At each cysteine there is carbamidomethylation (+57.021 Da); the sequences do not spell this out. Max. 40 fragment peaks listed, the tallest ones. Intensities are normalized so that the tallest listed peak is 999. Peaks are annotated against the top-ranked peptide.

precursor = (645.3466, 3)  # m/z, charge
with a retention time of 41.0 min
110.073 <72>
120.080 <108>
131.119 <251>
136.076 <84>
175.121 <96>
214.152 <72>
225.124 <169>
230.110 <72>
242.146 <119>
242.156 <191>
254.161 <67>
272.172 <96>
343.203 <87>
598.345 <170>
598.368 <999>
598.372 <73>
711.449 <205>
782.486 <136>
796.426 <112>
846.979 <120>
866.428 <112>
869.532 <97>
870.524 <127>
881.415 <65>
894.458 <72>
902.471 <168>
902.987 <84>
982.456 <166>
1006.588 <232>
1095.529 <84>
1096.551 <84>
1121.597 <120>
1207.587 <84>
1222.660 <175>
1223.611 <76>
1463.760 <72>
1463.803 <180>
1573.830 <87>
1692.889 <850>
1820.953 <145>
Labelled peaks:
- 110.07: imm. H
- 175.12: y1
- 214.15: a2
- 225.12: b2-NH3
- 242.15: b2
- 343.20: b3
- 598.37: y5
- 711.45: y6
- 782.49: y7
- 796.43: y14++
- 869.53: y8
- 902.47: y16-NH3++
- 1006.59: y9
- 1121.60: y10
- 1222.66: y11
- 1223.61: b11
- 1463.80: y13
- 1573.83: y14-H2O
- 1692.89: y15
- 1820.95: y16
Peptide: IQTQLQTDHSAIPVINR, probability 0.99
Formula: C83H140N26O27
Precursor mass error: -10.4 ppm
Matched intensity: 66%
Protein: Aminopeptidase (ANPEP, H2QA26)
Species: Pan troglodytes
Observed mass: 1933.018 Da

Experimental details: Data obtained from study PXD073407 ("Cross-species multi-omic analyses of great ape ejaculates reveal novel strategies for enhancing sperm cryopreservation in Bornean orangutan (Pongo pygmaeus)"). The study's record names Pan troglodytes and Pongo pygmaeus. Sample conditions: material: seminal plasma. Proteolytic enzyme: trypsin. The measurements were made on Orbitrap Fusion.